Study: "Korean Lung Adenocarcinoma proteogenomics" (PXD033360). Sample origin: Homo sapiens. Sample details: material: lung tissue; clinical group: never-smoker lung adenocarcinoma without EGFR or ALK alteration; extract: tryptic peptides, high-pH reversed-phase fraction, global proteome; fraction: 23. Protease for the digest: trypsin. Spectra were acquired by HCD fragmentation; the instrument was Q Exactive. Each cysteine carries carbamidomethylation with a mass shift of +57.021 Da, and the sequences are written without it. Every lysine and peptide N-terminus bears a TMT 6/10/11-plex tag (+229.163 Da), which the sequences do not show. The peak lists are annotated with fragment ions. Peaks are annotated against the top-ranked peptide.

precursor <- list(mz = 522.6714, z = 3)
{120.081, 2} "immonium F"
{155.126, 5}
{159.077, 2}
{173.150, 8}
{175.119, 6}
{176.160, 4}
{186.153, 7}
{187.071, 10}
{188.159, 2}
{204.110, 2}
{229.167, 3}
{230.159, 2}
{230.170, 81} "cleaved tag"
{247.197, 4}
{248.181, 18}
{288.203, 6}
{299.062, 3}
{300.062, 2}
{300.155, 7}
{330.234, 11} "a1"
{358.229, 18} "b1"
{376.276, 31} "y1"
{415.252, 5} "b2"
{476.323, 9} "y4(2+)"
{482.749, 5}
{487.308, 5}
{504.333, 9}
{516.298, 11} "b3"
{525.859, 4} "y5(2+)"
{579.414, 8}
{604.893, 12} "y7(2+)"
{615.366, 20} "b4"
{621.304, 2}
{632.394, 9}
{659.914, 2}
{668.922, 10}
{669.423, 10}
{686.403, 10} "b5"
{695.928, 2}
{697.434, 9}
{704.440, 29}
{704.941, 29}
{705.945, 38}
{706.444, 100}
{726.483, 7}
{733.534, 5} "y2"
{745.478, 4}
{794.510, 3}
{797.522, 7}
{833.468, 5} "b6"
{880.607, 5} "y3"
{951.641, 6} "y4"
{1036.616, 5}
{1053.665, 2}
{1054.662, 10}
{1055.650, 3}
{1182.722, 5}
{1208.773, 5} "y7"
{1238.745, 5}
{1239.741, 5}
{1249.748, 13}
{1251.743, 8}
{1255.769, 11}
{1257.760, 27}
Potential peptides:
1. QGTVAFKK (0.99)
PTMs: only the fixed ones
Formula: C64[13C]12H127N14[15N]3O17
Intensity explained: 34%
Cleavages seen: 7 of 7
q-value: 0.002
Source protein: Fibrillin-1 (FBN1, P35555)
Species: Homo sapiens
Peptide ends: one end was not made by the enzyme